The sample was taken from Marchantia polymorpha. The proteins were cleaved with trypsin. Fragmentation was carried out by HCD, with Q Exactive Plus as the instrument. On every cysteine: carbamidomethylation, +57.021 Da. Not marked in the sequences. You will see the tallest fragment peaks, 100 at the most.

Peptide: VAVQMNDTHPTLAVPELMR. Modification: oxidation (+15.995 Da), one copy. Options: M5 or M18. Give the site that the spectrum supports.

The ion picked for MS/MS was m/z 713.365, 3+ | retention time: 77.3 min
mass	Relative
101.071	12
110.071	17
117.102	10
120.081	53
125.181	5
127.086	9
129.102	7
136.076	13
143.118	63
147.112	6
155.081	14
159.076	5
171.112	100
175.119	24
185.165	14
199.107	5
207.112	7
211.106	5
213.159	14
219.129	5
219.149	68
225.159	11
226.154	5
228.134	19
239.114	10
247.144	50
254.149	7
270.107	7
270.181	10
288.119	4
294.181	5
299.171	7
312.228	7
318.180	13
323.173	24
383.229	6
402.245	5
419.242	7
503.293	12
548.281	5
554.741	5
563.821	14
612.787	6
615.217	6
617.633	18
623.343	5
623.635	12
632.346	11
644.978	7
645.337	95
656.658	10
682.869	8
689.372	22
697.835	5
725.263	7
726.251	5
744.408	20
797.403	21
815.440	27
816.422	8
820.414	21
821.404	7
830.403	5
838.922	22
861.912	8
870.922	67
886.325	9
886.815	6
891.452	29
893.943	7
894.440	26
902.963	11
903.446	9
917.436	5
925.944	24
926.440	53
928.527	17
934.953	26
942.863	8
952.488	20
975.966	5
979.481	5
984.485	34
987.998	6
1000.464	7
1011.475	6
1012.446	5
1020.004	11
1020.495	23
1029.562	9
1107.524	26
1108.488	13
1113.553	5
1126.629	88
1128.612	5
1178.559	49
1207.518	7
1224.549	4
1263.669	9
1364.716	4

Modification at M5 explains y5 at 645.337, y7 at 815.440 and y10 at 1126.629; modification at M18 does not. M5 is the modified position, so the peptide reads VAVQM[+15.9949]NDTHPTLAVPELMR.

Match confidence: very strong, 99%
Marked peaks: b2 = 171.112, y5 = 645.337, y10 = 1126.629, y15++ = 870.922, a2 = 143.118, y16-NH3++ = 926.440, y17++ = 984.485, y7 = 815.440, y16++ = 934.953, y5++ = 323.173, y16-H2O++ = 925.944, y1 = 175.119, y15-CH4SO++ = 838.922, y14++ = 797.403, y17-CH4SO++ = 952.488, y6 = 744.408, int. VQ = 228.134, immonium H = 110.071, y8 = 928.527, y10++ = 563.821, immonium Q = 101.071, y16+++ = 623.635, y18++ = 1020.004, y11++ = 632.346, y17+++ = 656.658, int. TH = 239.114, b3 = 270.181, y12++ = 682.869, y15-H2O++ = 861.912, int. AVQ = 299.171, y3 = 419.242, int. PTLA = 383.229, y18-CH4SO++ = 987.998, b9 = 1012.446, int. PT = 199.107, b13++ = 697.835, y4 = 548.281, y17-NH3++ = 975.966, y11-H2O++ = 623.343